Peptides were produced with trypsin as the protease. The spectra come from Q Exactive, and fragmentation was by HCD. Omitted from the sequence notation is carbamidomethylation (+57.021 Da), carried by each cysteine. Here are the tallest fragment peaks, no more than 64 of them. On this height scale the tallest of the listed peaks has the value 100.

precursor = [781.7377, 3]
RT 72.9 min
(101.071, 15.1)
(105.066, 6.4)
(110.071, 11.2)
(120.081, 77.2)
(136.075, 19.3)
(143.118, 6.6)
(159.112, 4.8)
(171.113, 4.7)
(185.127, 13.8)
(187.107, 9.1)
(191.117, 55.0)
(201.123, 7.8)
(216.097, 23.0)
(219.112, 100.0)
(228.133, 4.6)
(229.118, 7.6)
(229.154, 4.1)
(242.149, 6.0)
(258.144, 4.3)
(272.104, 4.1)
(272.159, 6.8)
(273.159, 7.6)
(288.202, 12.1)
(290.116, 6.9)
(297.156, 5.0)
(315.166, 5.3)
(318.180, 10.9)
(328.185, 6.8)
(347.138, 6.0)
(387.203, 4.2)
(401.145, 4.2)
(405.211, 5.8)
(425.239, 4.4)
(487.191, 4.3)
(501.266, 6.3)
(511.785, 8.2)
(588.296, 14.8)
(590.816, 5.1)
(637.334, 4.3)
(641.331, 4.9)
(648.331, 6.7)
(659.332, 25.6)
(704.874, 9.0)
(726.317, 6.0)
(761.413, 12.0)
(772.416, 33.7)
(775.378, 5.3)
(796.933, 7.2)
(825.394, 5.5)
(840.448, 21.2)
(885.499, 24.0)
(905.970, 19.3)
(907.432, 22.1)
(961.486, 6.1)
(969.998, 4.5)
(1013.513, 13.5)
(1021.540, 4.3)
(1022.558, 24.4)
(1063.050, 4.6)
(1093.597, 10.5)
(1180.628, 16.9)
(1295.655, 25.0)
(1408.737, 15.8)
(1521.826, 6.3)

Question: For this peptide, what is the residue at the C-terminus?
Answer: Arginine [R].

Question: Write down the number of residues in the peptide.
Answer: Residue count: 22.

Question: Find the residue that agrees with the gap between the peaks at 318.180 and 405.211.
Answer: That is a gap of 87.031, so it matches serine (S) (residue mass 87.032).

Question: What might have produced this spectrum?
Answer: FAVSQMSALLDSAHLLASSTQR(+10), 0.99

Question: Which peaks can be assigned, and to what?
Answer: b2 219.112, imm. F 120.081, a2 191.117, y7 772.416, y6 659.332, y12 1295.655, y9 1022.558, y8 885.499, int(SQ) 216.097, y16²⁺ 840.448, y17²⁺ 905.970, y11 1180.628, y13 1408.737, imm. Q 101.071, y5 588.296, y1 185.127, y19²⁺ 1013.513, y14²⁺ 761.413, imm. H 110.071, b3 318.180, y10 1093.597, int(VS) 187.107, y13²⁺ 704.874, y9²⁺ 511.785, int(LD-CO) 201.123, int(LD) 229.118, y15²⁺ 796.933, int(MSA) 290.116, int(SAL) 272.159, y12²⁺ 648.331, int(AV-CO) 143.118, y14 1521.826, y4 501.266, y18-NH3²⁺ 961.486, int(SQM) 347.138, b4 405.211, int(VSQ) 315.166, y11²⁺ 590.816, int(VSQ-H2O) 297.156, int(VS-CO) 159.112, int(AV) 171.113, y20²⁺ 1063.050, y18²⁺ 969.998, int(AVS) 258.144, b4-H2O 387.203, int(MSA-H2O) 272.104

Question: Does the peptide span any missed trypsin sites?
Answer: Missed sites: 0.

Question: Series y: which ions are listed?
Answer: y1, y4, y5, y6, y7, y8, y9, y10, y11, y12, y13, y14, y15, y16, y17, y18, y19 and y20.

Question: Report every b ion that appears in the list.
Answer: b2, b3 and b4.